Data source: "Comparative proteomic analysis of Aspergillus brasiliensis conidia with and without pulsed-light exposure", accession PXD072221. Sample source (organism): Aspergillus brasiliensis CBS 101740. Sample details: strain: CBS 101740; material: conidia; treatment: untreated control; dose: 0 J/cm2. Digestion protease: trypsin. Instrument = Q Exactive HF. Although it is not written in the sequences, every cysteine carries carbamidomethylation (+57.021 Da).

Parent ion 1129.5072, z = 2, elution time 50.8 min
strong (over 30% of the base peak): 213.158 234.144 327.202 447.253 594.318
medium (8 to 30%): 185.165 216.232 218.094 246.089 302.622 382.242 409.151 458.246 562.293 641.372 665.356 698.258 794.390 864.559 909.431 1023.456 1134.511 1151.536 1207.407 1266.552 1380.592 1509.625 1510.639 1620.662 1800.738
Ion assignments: 327.202 b3 | 447.253 y4 | 234.144 y2 | 213.158 b2 | 594.318 y5 | 1620.662 y14-NH3 | 665.356 y6 | 1510.639 y13 13C | 1380.592 y12 | 1800.738 y15 | 246.089 NM internal | 1266.552 y11 | 409.151 NMY internal | 1023.456 y9 | 185.165 a2 | 1509.625 y13 | 909.431 y8 | 1134.511 y10-NH3 | 794.390 y7 | 218.094 NM-CO internal | 1151.536 y10 | 458.246 b4
Candidate: LVNMYQENDQNDEAFNVSK (99%)
Calculated monoisotopic mass: 2256.9957 Da; Matched intensity: 82%; From protein: Nephrocystin 3-like N-terminal domain-containing protein (ASPBRDRAFT_162737, A0A1L9U5M6); Order not fixed by the main ion series: L1-V2, Y5-Q6, N16-V17, S18-K19